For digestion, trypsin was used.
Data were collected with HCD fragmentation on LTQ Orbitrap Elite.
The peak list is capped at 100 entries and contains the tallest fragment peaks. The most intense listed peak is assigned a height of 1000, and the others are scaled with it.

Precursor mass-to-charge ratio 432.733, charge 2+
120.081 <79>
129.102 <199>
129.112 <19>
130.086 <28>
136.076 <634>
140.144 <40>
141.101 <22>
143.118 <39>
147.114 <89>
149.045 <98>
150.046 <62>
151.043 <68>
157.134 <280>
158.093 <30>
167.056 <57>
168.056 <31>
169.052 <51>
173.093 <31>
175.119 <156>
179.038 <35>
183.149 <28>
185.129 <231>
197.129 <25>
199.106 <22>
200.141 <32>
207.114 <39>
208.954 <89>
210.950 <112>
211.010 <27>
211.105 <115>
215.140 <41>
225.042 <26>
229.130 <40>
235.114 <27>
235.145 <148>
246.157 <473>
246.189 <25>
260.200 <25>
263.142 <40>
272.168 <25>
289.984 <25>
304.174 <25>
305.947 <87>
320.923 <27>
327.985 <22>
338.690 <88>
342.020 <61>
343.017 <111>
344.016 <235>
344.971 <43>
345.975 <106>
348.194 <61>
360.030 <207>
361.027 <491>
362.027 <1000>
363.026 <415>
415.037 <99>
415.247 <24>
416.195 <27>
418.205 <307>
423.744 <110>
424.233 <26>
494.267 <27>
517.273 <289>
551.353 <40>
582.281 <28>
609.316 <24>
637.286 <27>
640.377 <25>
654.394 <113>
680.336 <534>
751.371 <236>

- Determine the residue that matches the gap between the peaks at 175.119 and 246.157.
  The interval measures 71.038 and matches alanine (A), residue mass 71.037.

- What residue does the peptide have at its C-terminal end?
  R, arginine.

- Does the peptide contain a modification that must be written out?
  Negative.

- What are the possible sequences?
  1) LAYVGDAR | confident

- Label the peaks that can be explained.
  136.076 [imm Y]; 680.336 [y6]; 246.157 [y2]; 418.205 [y4]; 517.273 [y5]; 157.134 [a2]; 751.371 [y7]; 185.129 [b2]; 175.119 [y1]; 348.194 [b3]; 229.130 [y2-NH3]; 158.093 [y1-NH3]

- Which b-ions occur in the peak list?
  b2 and b3.

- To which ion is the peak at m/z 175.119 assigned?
  m/z 175.119 is labelled y1, which refers to the last residue (R), charge 1+.

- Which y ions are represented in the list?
  y1, y2, y4, y5, y6 and y7.

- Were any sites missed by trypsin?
  None.